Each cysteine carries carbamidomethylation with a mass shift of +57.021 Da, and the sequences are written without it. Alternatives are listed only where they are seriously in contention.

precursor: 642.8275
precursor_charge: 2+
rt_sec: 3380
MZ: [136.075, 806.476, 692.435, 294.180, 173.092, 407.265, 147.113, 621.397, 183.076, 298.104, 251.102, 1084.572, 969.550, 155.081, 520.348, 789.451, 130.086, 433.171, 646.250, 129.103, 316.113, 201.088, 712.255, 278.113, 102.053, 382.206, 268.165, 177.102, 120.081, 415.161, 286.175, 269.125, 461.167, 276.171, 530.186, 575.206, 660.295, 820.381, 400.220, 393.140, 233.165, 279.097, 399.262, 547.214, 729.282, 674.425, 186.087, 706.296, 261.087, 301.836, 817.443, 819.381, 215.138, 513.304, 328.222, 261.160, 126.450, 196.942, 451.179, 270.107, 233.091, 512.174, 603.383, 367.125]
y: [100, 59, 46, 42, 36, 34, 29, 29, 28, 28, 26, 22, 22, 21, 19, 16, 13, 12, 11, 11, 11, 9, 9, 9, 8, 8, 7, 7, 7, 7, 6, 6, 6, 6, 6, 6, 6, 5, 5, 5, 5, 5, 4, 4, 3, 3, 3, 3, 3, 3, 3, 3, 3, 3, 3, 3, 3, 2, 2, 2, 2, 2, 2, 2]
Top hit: EADYNATILFK 0.99
Mods: none; Elemental formula: C59H89N13O19; Matched intensity: 84%; Cleavages seen: 9 of 10; Order taken from the database: E1-A2
Peak assignments:
102.053 a1+
120.081 imm(F)
129.103 y1-H2O+
130.086 y1-NH3+
136.075 imm(Y)
147.113 y1+
173.092 a2+
183.076 b2-H2O+
186.087 internal NA
201.088 b2+
215.138 internal TI
233.165 internal LF-CO
251.102 internal DY-CO
261.160 internal LF
268.165 internal ATI-H2O
276.171 y2-H2O+
278.113 internal YN
279.097 internal DY
286.175 internal ATI
294.180 y2+
298.104 b3-H2O+
316.113 b3+
328.222 internal TIL
393.140 internal DYN
399.262 internal ATIL
400.220 internal NATI
407.265 y3+
461.167 b4-H2O+
520.348 y4+
575.206 b5-H2O+
603.383 y5-H2O+
621.397 y5+
646.250 b6-H2O+
674.425 y6-H2O+
692.435 y6+
789.451 y7-NH3+
806.476 y7+
969.550 y8+
1084.572 y9+

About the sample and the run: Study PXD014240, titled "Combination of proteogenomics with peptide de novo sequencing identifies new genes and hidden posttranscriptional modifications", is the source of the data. The sample was sourced from Sordaria macrospora. Digested with trypsin.